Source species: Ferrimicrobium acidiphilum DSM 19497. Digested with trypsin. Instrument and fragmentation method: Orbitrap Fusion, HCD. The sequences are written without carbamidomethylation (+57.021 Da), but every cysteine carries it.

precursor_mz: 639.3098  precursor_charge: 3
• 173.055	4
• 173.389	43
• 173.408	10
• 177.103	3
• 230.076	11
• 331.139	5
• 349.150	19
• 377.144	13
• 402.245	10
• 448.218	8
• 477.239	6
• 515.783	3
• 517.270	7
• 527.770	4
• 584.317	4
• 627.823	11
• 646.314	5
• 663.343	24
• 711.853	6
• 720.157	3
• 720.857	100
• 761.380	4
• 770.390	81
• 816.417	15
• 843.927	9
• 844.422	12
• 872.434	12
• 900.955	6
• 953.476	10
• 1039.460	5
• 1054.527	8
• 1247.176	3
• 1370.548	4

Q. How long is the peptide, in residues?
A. Number of residues: 19.

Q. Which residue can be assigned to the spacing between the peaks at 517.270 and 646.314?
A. gap=129.044; residue=glutamate (E); residue mass=129.043

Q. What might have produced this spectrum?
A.
1. N[Deamidated]GGFVDASLTHGLEN[Deamidated]GLGR [98%]

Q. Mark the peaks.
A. y14^2 (720.857) | y15^2 (770.390) | y13^2 (663.343) | a4 (349.150) | y8 (816.417) | b4 (377.144) | y17^2 (872.434) | y16^2 iso1 (844.422) | y12^2 (627.823) | b3 (230.076) | y9 (953.476) | y4 (402.245) | y16^2 (843.927) | y10 (1054.527) | y5 (517.270) | y9^2 (477.239) | y14-H2O^2 (711.853) | y6 (646.314) | b2 (173.055) | y10^2 (527.770) | y15-H2O^2 (761.380)

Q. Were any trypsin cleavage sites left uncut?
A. No missed cleavages.

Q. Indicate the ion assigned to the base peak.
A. That's y14^2 at m/z 720.857, in other words the last 14 residues (DASLTHGLENGLGR), charge 2+.

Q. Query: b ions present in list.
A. b2, b3 and b4.